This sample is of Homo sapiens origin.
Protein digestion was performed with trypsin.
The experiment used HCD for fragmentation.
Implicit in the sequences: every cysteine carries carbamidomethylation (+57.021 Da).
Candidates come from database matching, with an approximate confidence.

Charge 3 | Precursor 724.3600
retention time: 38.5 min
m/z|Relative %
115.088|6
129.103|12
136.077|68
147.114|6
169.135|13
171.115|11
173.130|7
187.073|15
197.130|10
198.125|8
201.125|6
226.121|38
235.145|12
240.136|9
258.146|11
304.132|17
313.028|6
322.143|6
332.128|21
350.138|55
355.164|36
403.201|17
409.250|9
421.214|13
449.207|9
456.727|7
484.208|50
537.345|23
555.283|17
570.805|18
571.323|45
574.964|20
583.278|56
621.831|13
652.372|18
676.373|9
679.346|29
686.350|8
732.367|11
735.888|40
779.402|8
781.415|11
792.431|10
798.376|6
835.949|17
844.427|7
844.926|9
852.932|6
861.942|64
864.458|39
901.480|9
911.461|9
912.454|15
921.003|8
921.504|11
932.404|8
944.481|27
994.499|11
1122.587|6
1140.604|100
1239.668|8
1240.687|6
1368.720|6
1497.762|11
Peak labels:
147.114 → y1+ +K
409.250 → y3+ +YV
537.345 → y4+ +K
652.372 → y5+ +N(+0.98)
781.415 → y6+ +E
944.481 → y7+ +Y
1140.604 → y9+ +PV
570.805 → y9++
1239.668 → y10+ +V
1368.720 → y11+ +E
1497.762 → y12+ +E
861.942 → y14++ +PQ
187.073 → b2+ +EG
350.138 → b3+ +Y
449.207 → b4+ +V
932.404 → b8+
129.103 → y1-H2O+
1122.587 → y9-H2O+
852.932 → y14-H2O++
332.128 → b3-H2O+
322.143 → a3+
421.214 → a4+
169.135 → internal VP-CO
197.130 → internal VP
198.125 → internal PQ-CO
226.121 → internal PQ
355.164 → internal PQE
484.208 → internal PQEE
583.278 → internal PQEEV
732.367 → internal PVYEN(+0.98)K
136.077 → imm(Y)
Peptide: EGYVPQEEVPVYEN(+0.98)KYVK [near certain]
Mods: deamidation on N14
Formula: C100H147N21O33
Matched intensity: 62%
Bonds covered: 13 of 17
Organism: Homo sapiens
Stretches of unproven order: E1-G2, P5-Q6, P10-V11, Y16-V17